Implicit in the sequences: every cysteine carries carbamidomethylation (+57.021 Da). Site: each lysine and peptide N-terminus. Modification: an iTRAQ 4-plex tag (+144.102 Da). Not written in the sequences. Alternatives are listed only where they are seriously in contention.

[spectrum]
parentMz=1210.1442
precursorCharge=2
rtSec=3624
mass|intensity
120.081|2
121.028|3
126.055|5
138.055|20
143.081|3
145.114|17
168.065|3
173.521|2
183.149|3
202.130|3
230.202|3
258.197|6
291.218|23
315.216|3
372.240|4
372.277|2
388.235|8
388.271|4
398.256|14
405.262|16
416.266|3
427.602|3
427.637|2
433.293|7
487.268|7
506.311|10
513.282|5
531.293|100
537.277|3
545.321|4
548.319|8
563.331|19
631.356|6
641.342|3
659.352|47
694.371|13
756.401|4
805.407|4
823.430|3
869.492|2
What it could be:
1. LGTDQPLDQATISLQMGTNK, 99%
Modified residues: only the fixed ones; Share of listed intensity explained: 75%; Protein: Calponin-1 (CNN1, P51911); Location: 193-212; Order not shown by the fragments: D8-Q15
Fragment annotation: [(291.22, "y1"), (405.26, "y2"), (506.31, "y3"), (563.33, "y4"), (694.37, "y5"), (258.20, "b1"), (315.22, "b2"), (416.27, "b3"), (531.29, "b4"), (659.35, "b5"), (756.40, "b6"), (869.49, "b7"), (388.24, "y2-NH3"), (545.32, "y4-H2O"), (805.41, "y6-NH3"), (398.26, "b3-H2O"), (513.28, "b4-H2O"), (641.34, "b5-H2O"), (230.20, "a1"), (388.27, "a3"), (631.36, "a5")]

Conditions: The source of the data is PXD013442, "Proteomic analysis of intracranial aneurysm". Organism of origin: Homo sapiens. Pooled tissue disrupted in liquid nitrogen, lysed in 0.5% SDS/100 mM TEAB, BCA assay; serum pooled and depleted with MARS-14 column; iTRAQ labelling; LC-MS/MS on LTQ Orbitrap. Recorded for this sample: material: brain vessel tissue; groups in itraq mix: control and three intracranial aneurysm subgroups (pooled). The peptides come from proteins digested with trypsin. Mass spectrometer: LTQ Orbitrap. Fragmentation method: HCD.